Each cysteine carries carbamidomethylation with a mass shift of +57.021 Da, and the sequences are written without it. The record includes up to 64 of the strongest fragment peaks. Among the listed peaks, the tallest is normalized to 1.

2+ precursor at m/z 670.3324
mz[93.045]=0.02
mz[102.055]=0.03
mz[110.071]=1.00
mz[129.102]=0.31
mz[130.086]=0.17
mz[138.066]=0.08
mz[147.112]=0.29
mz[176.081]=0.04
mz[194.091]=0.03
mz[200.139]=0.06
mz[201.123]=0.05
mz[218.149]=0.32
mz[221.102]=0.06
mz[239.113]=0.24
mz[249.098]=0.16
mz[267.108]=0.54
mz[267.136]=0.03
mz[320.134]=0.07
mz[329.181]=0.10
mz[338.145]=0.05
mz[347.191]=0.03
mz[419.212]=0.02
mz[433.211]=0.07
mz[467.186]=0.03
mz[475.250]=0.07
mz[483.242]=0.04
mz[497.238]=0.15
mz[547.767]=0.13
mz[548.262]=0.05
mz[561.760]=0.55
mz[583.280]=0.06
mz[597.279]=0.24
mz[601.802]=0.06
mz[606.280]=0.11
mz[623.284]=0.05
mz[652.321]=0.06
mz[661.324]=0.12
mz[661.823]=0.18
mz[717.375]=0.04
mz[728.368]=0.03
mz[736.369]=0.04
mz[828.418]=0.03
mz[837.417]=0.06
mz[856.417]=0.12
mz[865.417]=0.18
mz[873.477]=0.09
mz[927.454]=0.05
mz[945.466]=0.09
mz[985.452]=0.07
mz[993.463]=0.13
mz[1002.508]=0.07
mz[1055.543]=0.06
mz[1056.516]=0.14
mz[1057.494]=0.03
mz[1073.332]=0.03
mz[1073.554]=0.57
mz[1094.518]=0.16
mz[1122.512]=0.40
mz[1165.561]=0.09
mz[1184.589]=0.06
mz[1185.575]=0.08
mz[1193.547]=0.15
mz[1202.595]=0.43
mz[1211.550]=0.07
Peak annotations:
- 147.112: y_1
- 218.149: y_2
- 347.191: y_3
- 475.250: y_4
- 717.375: y_6
- 873.477: y_7
- 1002.508: y_8
- 1073.554: y_9
- 1202.595: y_10
- 601.802: y_10++
- 267.108: b_2
- 338.145: b_3
- 467.186: b_4
- 623.284: b_5
- 736.369: b_6
- 865.417: b_7
- 433.211: b_7++
- 993.463: b_8
- 497.238: b_8++
- 1122.512: b_9
- 561.760: b_9++
- 1193.547: b_10
- 597.279: b_10++
- 129.102: y_1-H2O
- 130.086: y_1-NH3
- 200.139: y_2-H2O
- 201.123: y_2-NH3
- 329.181: y_3-H2O
- 1055.543: y_9-H2O
- 1184.589: y_10-H2O
- 1185.575: y_10-NH3
- 249.098: b_2-H2O
- 320.134: b_3-H2O
- 239.113: a_2
- 837.417: a_7
- 1094.518: a_9
- 1165.561: a_10
- 661.324: parent-H2O++
- 661.823: parent-NH3++
- 102.055: imm. E
- 110.071: imm. H
Sequence: HEAERLEQEAK [99%]
Share of listed intensity explained: 85%
Bond coverage: 10 of 10
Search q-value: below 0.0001
Precursor neutral mass: 1338.650 Da

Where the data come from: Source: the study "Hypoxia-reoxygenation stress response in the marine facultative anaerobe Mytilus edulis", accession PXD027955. The sample material stems from Mytilus edulis. Conditions of this sample: material: digestive gland mitochondria; extract: phosphoprotein enrichment; treatment: hypoxia-reoxygenation (10 min anoxia, 15 min reoxygenation). Digestion: trypsin. Source instrument: Q Exactive.